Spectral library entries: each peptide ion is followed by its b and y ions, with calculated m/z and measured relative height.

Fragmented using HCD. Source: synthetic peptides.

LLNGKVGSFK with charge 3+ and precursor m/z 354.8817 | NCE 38
[147.113, 100] <y1>
[227.175, 9] <b2>
[294.181, 50] <y2>
[381.213, 30] <y3>
[438.235, 81] <y4>
[537.303, 89] <y5>
[665.398, 10] <y6>
[722.420, 30] <y7>
[836.462, 7] <y8>

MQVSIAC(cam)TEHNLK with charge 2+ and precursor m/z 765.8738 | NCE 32
[147.113, 4] <y1>
[260.106, 100] <b2>
[260.197, 3] <y2>
[359.175, 20] <b3>
[374.240, 7] <y3>
[446.207, 8] <b4>
[486.732, 3] <y8^2>
[511.299, 14] <y4>
[543.274, 2] <y9^2>
[559.291, 1] <b5>
[586.790, 6] <y10^2>
[636.324, 11] <y11^2>
[640.341, 4] <y5>
[700.354, 2] <y12^2>
[741.389, 8] <y6>
[901.420, 19] <y7>
[972.457, 48] <y8>
[1085.541, 14] <y9>
[1172.573, 48] <y10>
[1271.641, 31] <y11>

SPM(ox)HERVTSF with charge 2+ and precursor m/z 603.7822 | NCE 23
[166.086, 7] <y1>
[185.092, 6] <b2>
[253.118, 21] <y2>
[332.127, 4] <b3>
[354.166, 10] <y3>
[377.669, 4] <b6^2>
[427.203, 12] <b7^2>
[438.222, 4] <y7^2>
[453.234, 4] <y4>
[469.186, 10] <b4>
[477.727, 84] <b8^2>
[511.740, 100] <y8^2>
[521.243, 98] <b9^2>
[560.266, 42] <y9^2>
[598.229, 16] <b5>
[609.336, 20] <y5>
[738.378, 22] <y6>
[754.330, 7] <b6>
[853.398, 19] <b7>
[875.437, 41] <y7>
[954.446, 14] <b8>
[1022.472, 16] <y8>
[1041.478, 4] <b9>

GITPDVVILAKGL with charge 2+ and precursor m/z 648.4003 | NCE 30
[171.113, 100] <b2>
[189.123, 23] <y2>
[272.160, 60] <b3>
[317.218, 38] <y3>
[388.255, 34] <y4>
[501.340, 35] <y5>
[512.824, 96] <y10^2>
[554.342, 16] <b11^2>
[563.348, 45] <y11^2>
[614.424, 47] <y6>
[713.492, 36] <y7>
[812.560, 17] <y8>
[927.587, 15] <y9>
[1024.640, 82] <y10>
[1125.688, 14] <y11>

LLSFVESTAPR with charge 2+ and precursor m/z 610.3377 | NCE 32
[175.119, 2] <y1>
[227.175, 32] <b2>
[272.172, 8] <y2>
[314.207, 11] <b3>
[343.209, 6] <y3>
[444.257, 8] <y4>
[461.276, 1] <b4>
[531.289, 30] <y5>
[560.344, 1] <b5>
[660.331, 59] <y6>
[759.400, 45] <y7>
[906.468, 25] <y8>
[993.500, 100] <y9>
[1106.584, 6] <y10>

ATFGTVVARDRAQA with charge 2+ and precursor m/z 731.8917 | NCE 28
[173.092, 5] <b2>
[218.114, 2] <y2>
[289.151, 2] <y3>
[377.182, 3] <b4>
[443.746, 2] <y8^2>
[445.252, 33] <y4>
[560.279, 7] <y5>
[572.315, 4] <y11^2>
[577.298, 4] <b6>
[587.820, 23] <b11^2>
[623.339, 7] <b12^2>
[645.849, 6] <y12^2>
[687.368, 27] <b13^2>
[696.373, 100] <y13^2>
[787.417, 2] <y7>
[886.485, 2] <y8>
[903.505, 3] <b9>
[1018.532, 22] <b10>

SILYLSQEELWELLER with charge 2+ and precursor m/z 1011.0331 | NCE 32
[175.119, 24] <y1>
[201.123, 84] <b2>
[314.207, 58] <b3>
[477.271, 10] <b4>
[530.330, 25] <y4>
[659.372, 23] <y5>
[845.452, 29] <y6>
[958.536, 25] <y7>
[1087.578, 33] <y8>
[1216.621, 40] <y9>
[1344.679, 22] <y10>
[1431.711, 100] <y11>
[1544.796, 43] <y12>
[1707.859, 8] <y13>

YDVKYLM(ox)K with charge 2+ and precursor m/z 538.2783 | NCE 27
[147.113, 22] <y1>
[279.098, 56] <b2>
[294.148, 13] <y2>
[349.699, 6] <y5^2>
[378.166, 11] <b3>
[399.233, 100] <y6^2>
[407.232, 9] <y3>
[456.747, 35] <y7^2>
[465.225, 2] <b7^2>
[570.296, 39] <y4>
[669.324, 7] <b5>
[698.391, 43] <y5>
[782.408, 9] <b6>
[797.459, 38] <y6>
[912.486, 18] <y7>
[929.444, 12] <b7>

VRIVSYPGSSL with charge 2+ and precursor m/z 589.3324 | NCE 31
[132.102, 18] <y1>
[219.134, 35] <y2>
[256.177, 2] <b2>
[306.166, 4] <y3>
[359.716, 1] <b6^2>
[363.187, 1] <y4>
[369.261, 2] <b3>
[408.242, 3] <b7^2>
[436.753, 2] <b8^2>
[460.240, 56] <y5>
[468.329, 11] <b4>
[555.361, 11] <b5>
[623.304, 4] <y6>
[718.425, 100] <b6>
[872.499, 26] <b8>
[959.531, 25] <b9>
[1046.563, 11] <b10>

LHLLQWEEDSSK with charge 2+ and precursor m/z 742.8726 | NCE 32
[147.113, 11] <y1>
[234.145, 6] <y2>
[251.150, 100] <b2>
[321.177, 13] <y3>
[364.234, 57] <b3>
[436.204, 9] <y4>
[477.318, 8] <b4>
[565.246, 12] <y5>
[605.377, 6] <b5>
[686.331, 33] <y11^2>
[694.289, 13] <y6>
[791.456, 3] <b6>
[880.368, 26] <y7>
[1008.427, 11] <y8>
[1121.511, 40] <y9>
[1164.568, 3] <b9>
[1234.595, 53] <y10>

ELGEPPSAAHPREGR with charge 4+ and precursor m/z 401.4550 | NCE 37
[175.119, 9] <y1>
[181.095, 4] <y3^2>
[232.140, 17] <y2>
[243.134, 2] <b2>
[300.155, 3] <b3>
[307.672, 11] <y5^2>
[359.856, 13] <y10^3>
[361.183, 4] <y3>
[376.202, 9] <y6^2>
[392.207, 6] <y11^3>
[411.720, 8] <y7^2>
[429.198, 1] <b4>
[447.239, 21] <y8^2>
[490.755, 64] <y9^2>
[539.281, 100] <y10^2>
[587.807, 9] <y11^2>
[614.337, 12] <y5>
[751.396, 3] <y6>
[822.433, 2] <y7>

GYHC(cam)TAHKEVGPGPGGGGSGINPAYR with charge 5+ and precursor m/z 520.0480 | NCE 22
[175.119, 2] <y1>
[253.640, 43] <y4^2>
[310.661, 24] <y5^2>
[338.182, 5] <y2>
[409.219, 6] <y3>
[446.540, 2] <b12^3>
[465.547, 2] <b13^3>
[497.898, 4] <b14^3>
[506.272, 100] <y4>
[535.912, 3] <b16^3>
[554.920, 3] <b17^3>
[573.927, 5] <b18^3>
[592.269, 3] <b10^2>
[602.937, 15] <b19^3>
[620.315, 37] <y5>
[620.780, 2] <b11^2>
[621.945, 100] <b20^3>
[630.310, 2] <y14^2>
[636.322, 1] <y20^3>
[659.639, 14] <b21^3>
[697.654, 13] <b22^3>
[697.817, 14] <b13^2>
[774.854, 1] <b15^2>
[831.876, 1] <b17^2>
[860.386, 2] <b18^2>
[932.413, 45] <b20^2>
[988.955, 3] <b21^2>

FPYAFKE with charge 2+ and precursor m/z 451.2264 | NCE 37
[148.060, 49] <y1>
[245.128, 22] <b2>
[276.155, 100] <y2>
[377.692, 23] <y6^2>
[408.192, 8] <b3>
[423.224, 63] <y3>
[479.229, 24] <b4>
[494.261, 53] <y4>
[657.324, 55] <y5>
[754.392, 8] <b6>

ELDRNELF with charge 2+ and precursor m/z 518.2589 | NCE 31
[166.086, 100] <y1>
[279.170, 4] <y2>
[628.305, 6] <b5>
[678.357, 3] <y5>
[757.348, 59] <b6>
[793.384, 12] <y6>
[870.432, 13] <b7>